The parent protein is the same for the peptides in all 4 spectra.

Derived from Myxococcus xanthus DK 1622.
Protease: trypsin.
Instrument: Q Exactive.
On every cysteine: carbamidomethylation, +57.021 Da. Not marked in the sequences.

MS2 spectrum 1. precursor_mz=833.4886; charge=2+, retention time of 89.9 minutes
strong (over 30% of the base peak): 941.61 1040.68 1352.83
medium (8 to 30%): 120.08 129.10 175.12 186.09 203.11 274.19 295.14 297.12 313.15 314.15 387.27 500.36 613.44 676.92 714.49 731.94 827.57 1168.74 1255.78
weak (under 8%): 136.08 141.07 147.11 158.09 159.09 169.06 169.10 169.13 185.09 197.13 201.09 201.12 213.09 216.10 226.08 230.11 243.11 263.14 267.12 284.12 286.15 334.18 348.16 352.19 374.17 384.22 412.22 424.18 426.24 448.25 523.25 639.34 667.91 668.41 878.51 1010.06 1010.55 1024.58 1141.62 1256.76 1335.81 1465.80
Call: ANQPSQVNLTLLLVR
Confidence: high
Fragment annotation:
  175.12 y1
  274.19 y2
  387.27 y3
  500.36 y4
  613.44 y5
  714.49 y6
  827.57 y7
  941.61 y8
  1040.68 y9
  1168.74 y10
  1255.78 y11
  1352.83 y12
  676.92 y12++
  186.09 b2
  314.15 b3
  1335.81 y12-NH3
  667.91 y12-H2O++
  668.41 y12-NH3++
  731.94 y13-H2O++
  169.06 b2-NH3
  297.12 b3-NH3
  158.09 a2
  185.09 int(PS)
  216.10 int(SQ)
  243.11 int(NQ)
  295.14 int(QPS-H2O)
  313.15 int(QPS)
  412.22 int(PSQV)
  639.34 int(PSQVNL)

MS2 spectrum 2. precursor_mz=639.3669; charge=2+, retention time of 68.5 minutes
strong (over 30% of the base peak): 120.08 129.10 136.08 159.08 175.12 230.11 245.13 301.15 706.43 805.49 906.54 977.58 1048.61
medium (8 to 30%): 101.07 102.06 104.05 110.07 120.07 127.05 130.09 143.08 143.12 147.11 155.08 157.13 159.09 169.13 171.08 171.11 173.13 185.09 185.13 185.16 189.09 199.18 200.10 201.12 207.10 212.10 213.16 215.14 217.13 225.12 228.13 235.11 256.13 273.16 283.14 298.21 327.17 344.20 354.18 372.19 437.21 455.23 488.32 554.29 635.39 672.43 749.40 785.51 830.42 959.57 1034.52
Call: TGAAATVAFTLVR
Confidence: high
Fragment annotation:
  175.12 y1
  488.32 y4
  635.39 y5
  706.43 y6
  805.49 y7
  906.54 y8
  977.58 y9
  1048.61 y10
  159.08 b2
  230.11 b3
  301.15 b4
  372.19 b5
  959.57 y9-H2O
  212.10 b3-H2O
  283.14 b4-H2O
  354.18 b5-H2O
  455.23 b6-H2O
  554.29 b7-H2O
  273.16 a4
  344.20 a5
  143.08 int(AA)
  143.12 int(VA-CO)
  171.11 int(VA)
  173.13 int(TV-CO)
  185.16 int(LV-CO)
  200.10 int(GAA)
  201.12 int(TV)
  213.16 int(LV)
  215.14 int(TL)
  120.08 immonium F

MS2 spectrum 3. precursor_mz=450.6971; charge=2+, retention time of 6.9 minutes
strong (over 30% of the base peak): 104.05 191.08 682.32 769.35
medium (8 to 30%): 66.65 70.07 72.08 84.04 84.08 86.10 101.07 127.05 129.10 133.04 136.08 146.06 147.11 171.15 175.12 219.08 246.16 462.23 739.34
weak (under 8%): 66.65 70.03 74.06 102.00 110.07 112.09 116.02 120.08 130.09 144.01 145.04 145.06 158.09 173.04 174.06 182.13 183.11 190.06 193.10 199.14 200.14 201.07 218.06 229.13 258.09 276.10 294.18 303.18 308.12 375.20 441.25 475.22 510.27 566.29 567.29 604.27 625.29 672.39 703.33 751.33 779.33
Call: MSGYSEAR
Confidence: high
Fragment annotation:
  175.12 y1
  246.16 y2
  375.20 y3
  462.23 y4
  625.29 y5
  682.32 y6
  769.35 y7
  219.08 b2
  276.10 b3
  158.09 y1-NH3
  229.13 y2-NH3
  751.33 y7-H2O
  201.07 b2-H2O
  258.09 b3-H2O
  191.08 a2
  127.05 int(SG-H2O)
  145.06 int(SG)
  308.12 int(SGY)
  84.04 immonium E-H2O
  104.05 immonium M
  112.09 immonium R-NH3
  136.08 immonium Y

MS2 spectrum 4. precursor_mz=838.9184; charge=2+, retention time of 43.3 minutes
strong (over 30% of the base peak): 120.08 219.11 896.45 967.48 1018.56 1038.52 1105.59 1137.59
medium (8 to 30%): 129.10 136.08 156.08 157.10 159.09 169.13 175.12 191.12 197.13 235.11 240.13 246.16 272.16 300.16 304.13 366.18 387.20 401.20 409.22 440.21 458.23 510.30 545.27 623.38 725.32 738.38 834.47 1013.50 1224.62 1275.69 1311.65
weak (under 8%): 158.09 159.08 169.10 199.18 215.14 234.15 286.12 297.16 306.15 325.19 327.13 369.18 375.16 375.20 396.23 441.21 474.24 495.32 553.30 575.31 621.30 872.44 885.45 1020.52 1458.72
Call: FAFSSVAAGTYTVEAR
Confidence: high
Fragment annotation:
  175.12 y1
  246.16 y2
  375.20 y3
  575.31 y5
  738.38 y6
  896.45 y8
  967.48 y9
  1038.52 y10
  1137.59 y11
  1224.62 y12
  1311.65 y13
  1458.72 y14
  219.11 b2
  366.18 b3
  158.09 y1-NH3
  440.21 y8-NH3++
  1020.52 y10-H2O
  621.30 b6-H2O
  191.12 a2
  159.08 int(GT)
  235.11 int(FS)
  300.16 int(VEA)
  306.15 int(AFS)
  401.20 int(TVEA)
  120.08 immonium F
  136.08 immonium Y

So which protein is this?
Lipoprotein (MXAN_2160, Q1DAE0).

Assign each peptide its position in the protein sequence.
MSGYSEAR (142-149), ANQPSQVNLTLLLVR (318-332), TGAAATVAFTLVR (399-411), FAFSSVAAGTYTVEAR (450-465).

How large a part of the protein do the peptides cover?
In residues: 52 of 988, or 5%.